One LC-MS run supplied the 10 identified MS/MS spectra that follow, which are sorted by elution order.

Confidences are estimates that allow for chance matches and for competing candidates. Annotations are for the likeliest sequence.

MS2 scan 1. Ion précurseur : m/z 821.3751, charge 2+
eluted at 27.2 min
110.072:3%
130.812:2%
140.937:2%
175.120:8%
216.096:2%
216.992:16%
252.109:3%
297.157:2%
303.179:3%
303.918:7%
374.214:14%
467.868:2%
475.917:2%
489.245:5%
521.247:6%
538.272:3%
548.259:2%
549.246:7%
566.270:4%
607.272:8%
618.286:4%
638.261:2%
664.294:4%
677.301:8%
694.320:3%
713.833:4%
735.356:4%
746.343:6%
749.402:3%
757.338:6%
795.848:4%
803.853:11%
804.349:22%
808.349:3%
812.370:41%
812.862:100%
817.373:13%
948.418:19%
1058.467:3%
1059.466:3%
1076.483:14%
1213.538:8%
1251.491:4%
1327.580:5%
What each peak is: 175.12 = y1 +R, 303.18 = y2 +Q, 374.21 = y3 +A, 489.25 = y4 +D, 618.29 = y5 +E, 746.34 = y6 +Q, 817.37 = y7 +A, 948.42 = y8 +M, 1076.48 = y9 +Q, 1213.54 = y10 +H, 607.27 = y10^2, 1327.58 = y11 +N, 664.29 = y11^2, 713.83 = y12^2 +V, 757.34 = y13^2 +S, 216.10 = b2 +QS, 566.27 = b5 +VNH, 694.32 = b6 +Q, 1058.47 = y9-18, 1059.47 = y9-17, 297.16 = b3-18, 548.26 = b5-18, 549.25 = b5-17, 677.30 = b6-17, 808.35 = b7-17, 1251.49 = b11-17, 538.27 = a5, 812.37 = prec-18^2, 812.86 = prec-17^2, 252.11 = internal NH, 110.07 = imm H
Top candidate: QSVNHQMAQEDAQR 99%
Elemental formula: C64H104N24O25S | Organism: Mus musculus

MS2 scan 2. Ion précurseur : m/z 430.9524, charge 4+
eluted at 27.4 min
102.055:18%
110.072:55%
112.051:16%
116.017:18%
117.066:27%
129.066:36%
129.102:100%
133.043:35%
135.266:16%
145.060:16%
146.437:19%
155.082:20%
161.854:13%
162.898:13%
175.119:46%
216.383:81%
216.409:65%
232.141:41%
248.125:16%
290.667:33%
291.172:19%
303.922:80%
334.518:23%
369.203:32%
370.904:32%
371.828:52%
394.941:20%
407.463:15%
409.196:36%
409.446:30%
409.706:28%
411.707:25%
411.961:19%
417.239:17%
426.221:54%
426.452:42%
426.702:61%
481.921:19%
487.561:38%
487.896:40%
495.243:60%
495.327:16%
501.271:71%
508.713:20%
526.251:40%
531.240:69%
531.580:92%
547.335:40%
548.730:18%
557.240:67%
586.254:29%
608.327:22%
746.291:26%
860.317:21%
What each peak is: 175.12 = y1 +R, 232.14 = y2 +G, 369.20 = y3 +H, 426.22 = y4 +G, 586.25 = y5 +C(cam), 746.29 = y6 +C(cam), 860.32 = y7 +N, 508.71 = y9^2 +GV, 557.24 = y10^2 +P, 371.83 = y10^3, 526.25 = y14^3, 394.94 = y14^4, 145.06 = b2 +SG, 495.24 = b5 +GHR, 248.13 = b5^2, 608.33 = b6 +I, 409.20 = y4-17, 548.73 = y10-17^2, 117.07 = a2, 426.45 = prec-18^4, 426.70 = prec-17^4, 110.07 = imm H, 133.04 = imm C(cam)
Top candidate: SGGHRIPGVNC(cam)C(cam)GHGR 99%
Elemental formula: C67H109N29O21S2 | Organism: Mus musculus

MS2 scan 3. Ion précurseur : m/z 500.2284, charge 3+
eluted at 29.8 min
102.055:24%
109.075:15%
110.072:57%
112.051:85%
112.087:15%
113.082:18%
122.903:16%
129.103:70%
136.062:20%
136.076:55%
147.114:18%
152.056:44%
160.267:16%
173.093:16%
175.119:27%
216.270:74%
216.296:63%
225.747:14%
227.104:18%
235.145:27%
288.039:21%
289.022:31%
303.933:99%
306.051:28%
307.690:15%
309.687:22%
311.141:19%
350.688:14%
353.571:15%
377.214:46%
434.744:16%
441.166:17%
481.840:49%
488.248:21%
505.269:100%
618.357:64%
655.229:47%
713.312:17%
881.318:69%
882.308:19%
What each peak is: 175.12 = y1 +R, 377.21 = y3 +TT, 505.27 = y4 +Q, 618.36 = y5 +I, 309.69 = y5^2, 655.23 = b6, 881.32 = b8 +PE, 441.17 = b8^2, 488.25 = y4-17, 102.06 = imm E, 110.07 = imm H, 112.09 = imm R-17
Top candidate: ANGHC(cam)DPEIQTTR 90%
Elemental formula: C59H95N21O23S | Organism: Mus musculus

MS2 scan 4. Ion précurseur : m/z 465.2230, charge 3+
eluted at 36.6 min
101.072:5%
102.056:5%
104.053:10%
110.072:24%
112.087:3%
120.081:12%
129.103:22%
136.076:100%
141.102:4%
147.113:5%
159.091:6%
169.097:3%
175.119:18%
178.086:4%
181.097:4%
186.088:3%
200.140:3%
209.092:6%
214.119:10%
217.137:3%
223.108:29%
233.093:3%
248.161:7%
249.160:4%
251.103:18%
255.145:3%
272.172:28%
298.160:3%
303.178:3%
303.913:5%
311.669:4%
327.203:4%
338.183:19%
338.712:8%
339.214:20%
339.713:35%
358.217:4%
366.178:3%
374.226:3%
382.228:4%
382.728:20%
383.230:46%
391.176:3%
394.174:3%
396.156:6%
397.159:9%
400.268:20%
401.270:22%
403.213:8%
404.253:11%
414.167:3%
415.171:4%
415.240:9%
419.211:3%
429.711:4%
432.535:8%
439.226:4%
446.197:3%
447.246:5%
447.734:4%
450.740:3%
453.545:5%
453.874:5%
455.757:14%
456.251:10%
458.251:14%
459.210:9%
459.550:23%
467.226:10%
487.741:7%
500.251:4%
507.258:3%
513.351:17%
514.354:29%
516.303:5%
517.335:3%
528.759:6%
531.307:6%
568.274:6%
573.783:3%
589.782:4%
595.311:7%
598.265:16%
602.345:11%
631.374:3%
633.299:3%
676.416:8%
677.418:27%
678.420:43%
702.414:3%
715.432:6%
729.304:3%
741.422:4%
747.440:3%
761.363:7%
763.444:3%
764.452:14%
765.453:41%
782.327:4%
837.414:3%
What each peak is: 175.12 = y1 +R, 272.17 = y2 +P, 458.25 = y3 +W, 595.31 = y4 +H, 298.16 = y4^2, 837.41 = y6 +NQ, 419.21 = y6^2, 487.74 = y7^2 +H, 589.78 = y9^2 +GF, 633.30 = y10^2 +S, 255.15 = y2-17, 782.33 = b7-17, 391.18 = b7-18^2, 101.07 = a1, 459.55 = prec-17^3, 110.07 = imm H, 112.09 = imm R-17, 120.08 = imm F, 159.09 = imm W
Top candidate: QSGFHNQHWPR 99%
Elemental formula: C62H84N22O16 | Organism: Mus musculus

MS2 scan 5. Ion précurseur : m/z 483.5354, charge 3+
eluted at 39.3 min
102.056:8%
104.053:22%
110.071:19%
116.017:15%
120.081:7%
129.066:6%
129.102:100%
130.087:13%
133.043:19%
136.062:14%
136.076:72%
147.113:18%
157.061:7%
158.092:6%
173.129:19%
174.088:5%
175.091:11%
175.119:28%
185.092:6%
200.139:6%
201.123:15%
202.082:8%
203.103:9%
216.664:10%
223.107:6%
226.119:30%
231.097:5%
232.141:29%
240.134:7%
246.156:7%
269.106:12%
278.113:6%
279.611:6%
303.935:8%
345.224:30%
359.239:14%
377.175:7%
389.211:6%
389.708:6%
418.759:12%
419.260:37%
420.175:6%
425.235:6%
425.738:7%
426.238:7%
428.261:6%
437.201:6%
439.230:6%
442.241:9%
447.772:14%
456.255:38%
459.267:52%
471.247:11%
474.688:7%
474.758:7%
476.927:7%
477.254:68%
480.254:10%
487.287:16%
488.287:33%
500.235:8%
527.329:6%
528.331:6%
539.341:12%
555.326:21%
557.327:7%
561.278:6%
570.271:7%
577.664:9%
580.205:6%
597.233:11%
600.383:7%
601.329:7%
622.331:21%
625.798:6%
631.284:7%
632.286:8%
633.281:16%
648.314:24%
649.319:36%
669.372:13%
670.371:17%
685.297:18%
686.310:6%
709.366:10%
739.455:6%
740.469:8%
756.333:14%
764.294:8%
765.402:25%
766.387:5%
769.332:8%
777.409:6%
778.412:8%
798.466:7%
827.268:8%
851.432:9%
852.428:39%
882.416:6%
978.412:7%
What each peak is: 175.12 = y1 +R, 232.14 = y2 +G, 345.22 = y3 +I, 459.27 = y4 +N, 622.33 = y5 +Y, 709.37 = y6 +S, 420.18 = b3 +KMC(cam), 580.21 = b4 +C(cam), 827.27 = b6 +C(cam)S, 158.09 = y1-17, 442.24 = y4-17, 104.05 = imm M, 133.04 = imm C(cam), 136.08 = imm Y
Top candidate: KMC(cam)C(cam)C(cam)SYNIGR 99%
Elemental formula: C56H93N19O18S4 | Organism: Mus musculus
Apparently also in the isolation window: RGLEVNKC(cam)EIAR (3+, m/z 482.26): 246.16 = y2, 359.24 = y3, 456.26 = b4, 488.29 = y4, 555.33 = b5, 648.31 = y5, 669.37 = b6

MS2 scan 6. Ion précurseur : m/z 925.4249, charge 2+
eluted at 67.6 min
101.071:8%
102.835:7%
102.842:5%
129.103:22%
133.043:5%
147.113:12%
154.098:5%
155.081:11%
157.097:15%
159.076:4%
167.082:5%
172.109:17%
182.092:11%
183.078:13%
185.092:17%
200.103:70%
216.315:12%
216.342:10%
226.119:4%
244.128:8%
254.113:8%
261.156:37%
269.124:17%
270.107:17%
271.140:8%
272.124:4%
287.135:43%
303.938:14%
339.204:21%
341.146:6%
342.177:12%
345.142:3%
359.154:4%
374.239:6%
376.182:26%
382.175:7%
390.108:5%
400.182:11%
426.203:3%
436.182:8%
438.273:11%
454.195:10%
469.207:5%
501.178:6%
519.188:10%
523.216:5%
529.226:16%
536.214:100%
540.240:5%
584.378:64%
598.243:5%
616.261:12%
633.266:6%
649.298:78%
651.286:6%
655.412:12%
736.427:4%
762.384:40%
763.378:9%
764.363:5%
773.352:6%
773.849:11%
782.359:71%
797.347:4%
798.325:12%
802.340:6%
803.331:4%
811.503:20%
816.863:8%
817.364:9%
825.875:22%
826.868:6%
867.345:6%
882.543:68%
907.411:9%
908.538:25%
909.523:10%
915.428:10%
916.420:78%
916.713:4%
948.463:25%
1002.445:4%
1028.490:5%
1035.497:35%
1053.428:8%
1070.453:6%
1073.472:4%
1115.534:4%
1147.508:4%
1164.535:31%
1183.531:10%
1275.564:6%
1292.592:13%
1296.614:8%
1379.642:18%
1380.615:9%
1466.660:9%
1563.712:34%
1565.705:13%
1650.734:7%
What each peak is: 147.11 = y1 +K, 261.16 = y2 +N, 376.18 = y3 +D, 536.21 = y4 +C(cam), 649.30 = y5 +I, 762.38 = y6 +I, 948.46 = y7 +W, 1035.50 = y8 +S, 1164.54 = y9 +E, 1292.59 = y10 +Q, 1466.66 = y12 +SS, 1563.71 = y13 +P, 782.36 = y13^2, 1650.73 = y14 +S, 825.88 = y14^2, 200.10 = b2 +QA, 287.14 = b3 +S, 129.10 = y1-18, 244.13 = y2-17, 359.15 = y3-17, 519.19 = y4-17, 1147.51 = y9-17, 1275.56 = y10-17, 773.35 = y13-18^2, 773.85 = y13-17^2, 816.86 = y14-18^2, 817.36 = y14-17^2, 182.09 = b2-18, 183.08 = b2-17, 269.12 = b3-18, 270.11 = b3-17, 454.20 = b5-17, 540.24 = b6-18, 797.35 = b8-18, 798.33 = b8-17, 1070.45 = b10-18, 1183.53 = b11-18, 1296.61 = b12-18, 101.07 = a1, 172.11 = a2, 916.42 = prec-18^2, 157.10 = internal SP-28, 159.08 = internal AS, 167.08 = internal SP-18, 185.09 = internal SP, 254.11 = internal SPS-18, 272.12 = internal SPS, 345.14 = internal SQE, 390.11 = internal C(cam)DN, 400.18 = internal PSSQ, 529.23 = internal PSSQE, 616.26 = internal PSSQES, 133.04 = imm C(cam)
Top candidate: QASPSSQESWIIC(cam)DNK 99%
Elemental formula: C77H120N22O29S | Organism: Mus musculus

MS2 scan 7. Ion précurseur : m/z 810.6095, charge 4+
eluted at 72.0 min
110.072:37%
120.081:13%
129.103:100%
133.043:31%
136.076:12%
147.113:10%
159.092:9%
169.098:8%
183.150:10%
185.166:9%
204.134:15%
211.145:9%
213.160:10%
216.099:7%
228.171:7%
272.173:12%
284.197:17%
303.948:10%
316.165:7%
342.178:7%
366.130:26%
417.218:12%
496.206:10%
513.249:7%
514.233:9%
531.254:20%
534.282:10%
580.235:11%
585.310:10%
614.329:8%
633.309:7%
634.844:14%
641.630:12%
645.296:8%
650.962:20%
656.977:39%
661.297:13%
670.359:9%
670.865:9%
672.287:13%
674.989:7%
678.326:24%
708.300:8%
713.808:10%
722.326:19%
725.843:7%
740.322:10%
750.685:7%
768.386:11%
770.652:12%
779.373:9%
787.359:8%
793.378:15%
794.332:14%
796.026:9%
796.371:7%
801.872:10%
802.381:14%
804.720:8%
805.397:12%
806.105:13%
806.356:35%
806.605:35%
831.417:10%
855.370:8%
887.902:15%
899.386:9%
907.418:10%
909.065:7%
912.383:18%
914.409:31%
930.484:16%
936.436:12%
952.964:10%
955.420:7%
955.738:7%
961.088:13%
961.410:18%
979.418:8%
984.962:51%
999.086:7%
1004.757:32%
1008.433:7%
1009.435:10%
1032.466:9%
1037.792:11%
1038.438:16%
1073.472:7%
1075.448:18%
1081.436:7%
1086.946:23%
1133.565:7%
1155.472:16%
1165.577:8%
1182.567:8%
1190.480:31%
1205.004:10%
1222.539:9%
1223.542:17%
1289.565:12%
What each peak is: 147.11 = y1 +K, 204.13 = y2 +G, 580.24 = y5 +SC(cam)E, 708.30 = y6 +Q, 855.37 = y7 +F, 912.38 = y8 +G, 1075.45 = y9 +Y, 1190.48 = y10 +D, 1289.57 = y11 +V, 713.81 = y12^2 +H, 1086.95 = y18^2, 1155.47 = y19^2 +H, 770.65 = y19^3, 1205.00 = y20^2 +V, 961.09 = y24^3, 1004.76 = y25^3 +M, 1037.79 = y26^3 +V, 228.17 = b2 +KV, 831.42 = b7, 930.48 = b8 +V, 534.28 = b9^2 +H, 907.42 = b15^2, 650.96 = b16^3 +H, 722.33 = b18^3 +VD, 129.10 = y1-18, 211.15 = b2-17, 342.18 = b3-17, 633.31 = b11-18^2, 806.11 = prec-18^4, 806.36 = prec-17^4, 110.07 = imm H, 120.08 = imm F, 133.04 = imm C(cam), 136.08 = imm Y, 159.09 = imm W, 806.61 = prec-17^4 isotope
Top candidate: KVMWNTAVHSEFMHDHVDYGFQSC(cam)EGK 99%
Elemental formula: C142H203N39O43S3 | Organism: Mus musculus

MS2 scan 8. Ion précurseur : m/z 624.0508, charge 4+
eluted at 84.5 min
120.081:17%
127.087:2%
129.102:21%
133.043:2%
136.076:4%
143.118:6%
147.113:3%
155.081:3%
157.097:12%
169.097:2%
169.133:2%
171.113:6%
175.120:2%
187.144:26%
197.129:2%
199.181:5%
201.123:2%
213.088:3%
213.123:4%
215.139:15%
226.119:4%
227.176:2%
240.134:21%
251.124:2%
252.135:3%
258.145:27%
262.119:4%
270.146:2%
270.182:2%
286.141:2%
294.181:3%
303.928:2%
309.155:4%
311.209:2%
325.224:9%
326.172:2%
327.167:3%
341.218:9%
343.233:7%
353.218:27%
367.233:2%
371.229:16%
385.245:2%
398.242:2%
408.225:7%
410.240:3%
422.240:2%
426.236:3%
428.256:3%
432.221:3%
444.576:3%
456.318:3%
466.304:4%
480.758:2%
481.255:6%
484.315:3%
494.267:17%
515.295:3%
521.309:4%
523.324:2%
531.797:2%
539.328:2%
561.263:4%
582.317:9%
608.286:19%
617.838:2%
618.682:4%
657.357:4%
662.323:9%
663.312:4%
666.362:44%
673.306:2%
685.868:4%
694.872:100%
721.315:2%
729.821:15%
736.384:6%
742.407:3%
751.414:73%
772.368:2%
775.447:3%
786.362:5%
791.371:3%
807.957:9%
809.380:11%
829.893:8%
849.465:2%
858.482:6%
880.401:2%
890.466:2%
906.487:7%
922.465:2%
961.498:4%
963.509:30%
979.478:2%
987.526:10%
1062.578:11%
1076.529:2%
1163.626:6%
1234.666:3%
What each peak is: 175.12 = y1 +R, 432.22 = y3 +QE, 561.26 = y4 +E, 809.38 = y6 +FT, 922.47 = y7 +L, 729.82 = b11^2, 786.36 = b12^2 +I, 791.37 = y6-18, 120.08 = imm F, 133.04 = imm C(cam), 136.08 = imm Y
Top candidate: KRYDQDLC(cam)YTDILFTEQER 90%
Elemental formula: C108H165N29O37S | Organism: Mus musculus

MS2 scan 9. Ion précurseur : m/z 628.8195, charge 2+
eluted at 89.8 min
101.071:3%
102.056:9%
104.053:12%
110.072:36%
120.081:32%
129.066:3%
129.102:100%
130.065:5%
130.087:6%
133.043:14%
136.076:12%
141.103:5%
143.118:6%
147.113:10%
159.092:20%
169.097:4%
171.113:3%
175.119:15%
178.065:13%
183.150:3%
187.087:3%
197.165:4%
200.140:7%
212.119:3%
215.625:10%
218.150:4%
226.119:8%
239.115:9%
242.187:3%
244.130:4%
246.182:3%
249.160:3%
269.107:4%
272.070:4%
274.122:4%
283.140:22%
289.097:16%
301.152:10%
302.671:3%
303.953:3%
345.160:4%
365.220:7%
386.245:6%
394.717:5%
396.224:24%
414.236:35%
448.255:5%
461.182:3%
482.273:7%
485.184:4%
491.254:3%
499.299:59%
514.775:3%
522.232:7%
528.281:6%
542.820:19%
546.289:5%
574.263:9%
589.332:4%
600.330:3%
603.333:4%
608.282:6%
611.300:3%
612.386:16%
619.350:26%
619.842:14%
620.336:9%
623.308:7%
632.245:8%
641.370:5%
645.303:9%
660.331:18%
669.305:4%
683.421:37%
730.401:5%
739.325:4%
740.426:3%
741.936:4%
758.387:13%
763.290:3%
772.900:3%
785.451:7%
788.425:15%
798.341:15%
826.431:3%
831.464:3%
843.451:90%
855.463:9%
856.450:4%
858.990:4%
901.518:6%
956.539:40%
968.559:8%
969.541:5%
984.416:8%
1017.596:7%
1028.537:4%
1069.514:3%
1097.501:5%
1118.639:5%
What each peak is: 147.11 = y1 +K, 218.15 = y2 +A, 365.22 = y3 +F, 528.28 = y4 +Y, 641.37 = y5 +L, 740.43 = y6 +V, 855.46 = y7 +D, 289.10 = b2 +C(cam)Q, 129.10 = y1-18, 130.09 = y1-17, 200.14 = y2-18, 272.07 = b2-17, 133.04 = a1, 101.07 = imm Q, 120.08 = imm F, 136.08 = imm Y
Top candidate: C(cam)QIDVLYFAK 90%
Elemental formula: C58H89N13O16S | Organism: Mus musculus
Apparently also in the isolation window: RYSDFEWLKNELER (3+, m/z 628.98): 175.12 = y1, 522.23 = b4, 546.29 = y4, 660.33 = y5, 788.43 = y6, 798.34 = b6, 901.52 = y7, 984.42 = b7, 1097.50 = b8

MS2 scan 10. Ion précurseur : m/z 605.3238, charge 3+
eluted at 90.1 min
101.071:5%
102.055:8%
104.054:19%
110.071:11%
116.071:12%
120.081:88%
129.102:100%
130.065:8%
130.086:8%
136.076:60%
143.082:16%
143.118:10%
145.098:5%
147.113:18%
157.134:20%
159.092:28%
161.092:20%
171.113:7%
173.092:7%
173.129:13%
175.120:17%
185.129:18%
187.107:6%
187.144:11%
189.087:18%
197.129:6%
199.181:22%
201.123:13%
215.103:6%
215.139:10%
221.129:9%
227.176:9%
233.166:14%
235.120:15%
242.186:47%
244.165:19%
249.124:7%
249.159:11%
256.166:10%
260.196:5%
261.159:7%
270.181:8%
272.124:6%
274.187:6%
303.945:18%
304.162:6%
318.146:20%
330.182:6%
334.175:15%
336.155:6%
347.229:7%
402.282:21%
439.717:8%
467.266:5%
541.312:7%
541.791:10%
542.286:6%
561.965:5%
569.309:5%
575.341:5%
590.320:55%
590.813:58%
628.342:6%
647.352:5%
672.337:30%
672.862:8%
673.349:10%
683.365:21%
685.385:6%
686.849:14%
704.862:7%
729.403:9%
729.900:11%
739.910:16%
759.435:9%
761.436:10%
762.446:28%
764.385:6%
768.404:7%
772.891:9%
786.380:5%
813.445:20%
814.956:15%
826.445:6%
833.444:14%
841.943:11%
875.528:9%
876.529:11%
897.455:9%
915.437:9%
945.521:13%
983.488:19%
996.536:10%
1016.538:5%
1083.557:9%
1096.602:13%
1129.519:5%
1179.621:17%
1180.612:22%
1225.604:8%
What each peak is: 147.11 = y1 +K, 402.28 = y3 +VR, 759.44 = y6 +IED, 945.52 = y7 +W, 541.79 = y8^2 +H, 1179.62 = y9 +P, 590.32 = y9^2, 683.37 = y11^2 +SV, 739.91 = y12^2 +L, 813.45 = y13^2 +F, 189.09 = b2 +ST, 336.16 = b3 +F, 129.10 = y1-18, 130.09 = y1-17, 628.34 = y5-18, 318.15 = b3-18, 161.09 = a2, 102.06 = imm E, 110.07 = imm H, 120.08 = imm F, 159.09 = imm W
Top candidate: STFLSVPHWIEDVRK 99%
Elemental formula: C84H128N22O23

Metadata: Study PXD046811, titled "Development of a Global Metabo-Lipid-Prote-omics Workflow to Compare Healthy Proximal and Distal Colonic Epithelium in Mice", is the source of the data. Source species: Mus musculus. Recorded for this sample: genotype: wild type; health: healthy. The peptides come from proteins digested with trypsin. The instrument in this experiment was Q Exactive HF-X; ions were fragmented by HCD.